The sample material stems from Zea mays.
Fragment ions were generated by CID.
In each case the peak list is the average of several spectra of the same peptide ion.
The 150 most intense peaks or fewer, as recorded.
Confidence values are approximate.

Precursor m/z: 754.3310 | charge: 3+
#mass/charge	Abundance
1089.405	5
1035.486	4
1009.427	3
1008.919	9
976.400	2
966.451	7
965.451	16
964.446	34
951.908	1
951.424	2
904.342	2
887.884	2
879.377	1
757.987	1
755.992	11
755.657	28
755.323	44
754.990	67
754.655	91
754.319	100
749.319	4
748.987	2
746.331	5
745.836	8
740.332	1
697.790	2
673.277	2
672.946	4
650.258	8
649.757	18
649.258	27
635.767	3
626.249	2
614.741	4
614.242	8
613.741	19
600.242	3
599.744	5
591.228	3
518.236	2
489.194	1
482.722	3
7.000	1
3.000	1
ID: LMDEHYDANHAPISC(+57.02)SLC(+57.02)K
Confidence: very high
Competing matches: none
PTMs: carbamidomethylation on C15 and carbamidomethylation on C18
Molecular formula: C94H145N27O32S3
Matched intensity: 86%
What each peak is:
- 482.722: y8 2+
- 489.194: b4
- 518.236: y9 2+
- 613.741: b10 2+
- 614.242: b10 2+ 13C
- 614.741: b10 2+ 13C2
- 626.249: b5
- 649.258: b11 2+
- 649.757: b11 2+ 13C
- 650.258: b11 2+ 13C2
- 672.946: y17 3+
- 673.277: y17 3+ 13C
- 697.790: b12 2+
- 754.319: precursor 3+
- 754.655: precursor 3+ 13C
- 754.990: precursor 3+ 13C2
- 755.323: precursor 3+ 13C3
- 904.342: b7
- 951.424: y16 2+
- 964.446: y8
- 965.451: y8 13C
- 966.451: y8 13C2
- 1008.919: y17 2+
- 1009.427: y17 2+ 13C
- 1035.486: y9
- 1089.405: b9